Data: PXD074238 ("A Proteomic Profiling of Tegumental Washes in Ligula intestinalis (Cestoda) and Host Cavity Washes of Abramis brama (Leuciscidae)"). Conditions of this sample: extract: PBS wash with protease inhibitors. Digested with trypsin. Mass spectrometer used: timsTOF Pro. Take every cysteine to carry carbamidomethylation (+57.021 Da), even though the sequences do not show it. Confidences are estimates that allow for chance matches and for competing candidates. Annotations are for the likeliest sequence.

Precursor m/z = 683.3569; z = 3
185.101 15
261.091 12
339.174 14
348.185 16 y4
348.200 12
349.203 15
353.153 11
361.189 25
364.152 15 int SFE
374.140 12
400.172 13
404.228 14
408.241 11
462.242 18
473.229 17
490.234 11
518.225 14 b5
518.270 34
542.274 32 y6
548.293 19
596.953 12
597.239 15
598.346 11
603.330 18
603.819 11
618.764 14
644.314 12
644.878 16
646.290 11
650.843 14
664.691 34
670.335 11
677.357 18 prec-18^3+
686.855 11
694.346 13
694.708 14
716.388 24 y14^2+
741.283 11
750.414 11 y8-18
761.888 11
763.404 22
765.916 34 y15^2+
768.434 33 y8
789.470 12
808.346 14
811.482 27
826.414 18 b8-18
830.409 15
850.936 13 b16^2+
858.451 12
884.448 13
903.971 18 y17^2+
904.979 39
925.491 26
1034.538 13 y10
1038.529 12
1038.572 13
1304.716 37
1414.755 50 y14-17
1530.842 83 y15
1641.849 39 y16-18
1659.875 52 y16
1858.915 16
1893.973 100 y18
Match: GPSFEVQVGLHELLGHGSGK
Confidence: 0.90
Lower-ranked matches: none found
Modified residues: none
Molecular formula: C91H142N26O28
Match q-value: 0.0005
Observed mass: 2047.049 Da